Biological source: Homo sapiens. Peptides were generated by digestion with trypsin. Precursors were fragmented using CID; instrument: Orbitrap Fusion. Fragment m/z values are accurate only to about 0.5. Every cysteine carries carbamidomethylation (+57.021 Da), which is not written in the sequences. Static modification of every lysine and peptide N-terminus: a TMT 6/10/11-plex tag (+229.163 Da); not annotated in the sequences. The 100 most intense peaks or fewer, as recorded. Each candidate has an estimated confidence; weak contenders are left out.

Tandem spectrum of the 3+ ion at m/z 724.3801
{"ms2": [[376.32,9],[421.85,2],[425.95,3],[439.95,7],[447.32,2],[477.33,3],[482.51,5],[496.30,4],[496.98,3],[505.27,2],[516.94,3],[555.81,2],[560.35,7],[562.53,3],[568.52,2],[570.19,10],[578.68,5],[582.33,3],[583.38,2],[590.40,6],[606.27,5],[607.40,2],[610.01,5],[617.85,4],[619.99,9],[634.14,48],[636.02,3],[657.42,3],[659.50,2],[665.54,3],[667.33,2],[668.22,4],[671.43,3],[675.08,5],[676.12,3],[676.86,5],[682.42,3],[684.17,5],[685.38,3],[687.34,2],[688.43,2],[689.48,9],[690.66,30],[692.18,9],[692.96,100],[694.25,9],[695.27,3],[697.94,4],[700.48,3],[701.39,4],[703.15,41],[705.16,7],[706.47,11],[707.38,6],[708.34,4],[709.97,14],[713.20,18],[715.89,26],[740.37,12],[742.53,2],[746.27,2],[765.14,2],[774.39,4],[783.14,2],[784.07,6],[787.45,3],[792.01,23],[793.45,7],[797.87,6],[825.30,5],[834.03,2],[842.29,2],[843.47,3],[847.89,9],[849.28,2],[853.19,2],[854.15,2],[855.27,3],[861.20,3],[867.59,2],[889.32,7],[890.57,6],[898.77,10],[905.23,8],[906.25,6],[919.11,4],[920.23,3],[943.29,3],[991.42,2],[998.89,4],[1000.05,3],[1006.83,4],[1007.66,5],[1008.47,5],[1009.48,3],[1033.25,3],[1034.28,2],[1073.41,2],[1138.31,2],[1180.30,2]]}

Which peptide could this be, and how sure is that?
RGQFCIFQLVSTESNR (almost certain, 99%)

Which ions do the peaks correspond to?
570.19 b7++, 634.14 b8++, 690.66 b9++, 692.96 y6, 740.37 b10++, 792.01 y7, 898.77 b13++, 905.23 y8, 906.25 y8 13C, 1033.25 y9, 1034.28 y9 13C, 1138.31 b7, 1180.30 y10

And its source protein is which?
Nuclear pore complex protein Nup160 (NUP160, Q12769), residues 365 to 380.

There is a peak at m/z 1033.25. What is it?
Assignment for m/z 1033.25: y9, i.e. the last 9 residues (QLVSTESNR), charge 1+.

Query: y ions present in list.
y6, y7, y8, y9 and y10.